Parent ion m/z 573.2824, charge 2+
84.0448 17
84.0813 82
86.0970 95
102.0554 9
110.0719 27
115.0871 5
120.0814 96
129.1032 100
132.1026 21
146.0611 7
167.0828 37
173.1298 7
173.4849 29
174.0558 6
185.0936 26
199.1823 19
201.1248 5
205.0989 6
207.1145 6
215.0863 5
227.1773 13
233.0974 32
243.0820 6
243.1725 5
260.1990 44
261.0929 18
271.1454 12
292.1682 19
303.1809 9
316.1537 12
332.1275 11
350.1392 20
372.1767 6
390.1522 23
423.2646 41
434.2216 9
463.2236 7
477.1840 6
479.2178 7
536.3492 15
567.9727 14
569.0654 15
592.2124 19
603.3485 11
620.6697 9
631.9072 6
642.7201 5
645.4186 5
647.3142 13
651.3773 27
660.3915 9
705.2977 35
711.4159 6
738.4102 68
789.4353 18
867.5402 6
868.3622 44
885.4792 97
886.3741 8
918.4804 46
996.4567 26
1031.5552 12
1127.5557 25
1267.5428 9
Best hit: EMFSDIYKI
P(correct): 99%
Modified residues: none | Precursor error: +2.4 ppm | Explained intensity: 62% | Cleavages seen: 7 of 8 | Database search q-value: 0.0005 | Neutral mass: 1144.550 Da | Residues whose order the peaks leave open: E1-M2
Identified fragments:
84.0448 17 E-H2O immonium
84.0813 82 K-NH3 immonium
86.0970 95 L/I immonium
102.0554 9 a1
110.0719 27 ?
115.0871 5 ?
120.0814 96 F immonium
129.1032 100 ?
132.1026 21 y1
146.0611 7 ?
167.0828 37 ?
173.1298 7 ?
173.4849 29 ?
174.0558 6 ?
185.0936 26 ?
199.1823 19 ?
201.1248 5 ?
205.0989 6 ?
207.1145 6 ?
215.0863 5 ?
227.1773 13 ?
233.0974 32 a2
243.0820 6 b2-H2O
243.1725 5 y2-NH3
260.1990 44 y2
261.0929 18 b2
271.1454 12 ?
292.1682 19 int. YK
303.1809 9 ?
316.1537 12 int. SDI
332.1275 11 int. FSD-H2O
350.1392 20 int. FSD
372.1767 6 ?
390.1522 23 b3-H2O
423.2646 41 y3
434.2216 9 ?
463.2236 7 int. FSDI
477.1840 6 b4-H2O
479.2178 7 int. SDIY
536.3492 15 y4
567.9727 14 ?
569.0654 15 ?
592.2124 19 b5-H2O
603.3485 11 ?
620.6697 9 ?
631.9072 6 ?
642.7201 5 ?
645.4186 5 ?
647.3142 13 ?
651.3773 27 y5
660.3915 9 ?
705.2977 35 b6-H2O
711.4159 6 ?
738.4102 68 y6
789.4353 18 ?
867.5402 6 ?
868.3622 44 b7-H2O
885.4792 97 y7
886.3741 8 b7
918.4804 46 ?
996.4567 26 b8-H2O
1031.5552 12 ?
1127.5557 25 ?
1267.5428 9 ?
Looks chimeric with: ILEEIIRQM, 2+, precursor 572.82. Ions: b2 at 227.1773, y3 at 434.2216, y5 at 660.3915, y6 at 789.4353, b7 at 867.5402, y7 at 918.4804

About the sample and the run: The sample was prepared from Homo sapiens. Experimental condition: run type: fraction series; strain: SK-N-MC expressing HLA-A*02:01; material: cells; health: Ewing sarcoma; treatment: untreated; extract: HLA class I peptides (bb7.2 immunoprecipitation); fraction: 9. Enzyme field: none; sample not digested. Note that the instrument was Orbitrap Fusion.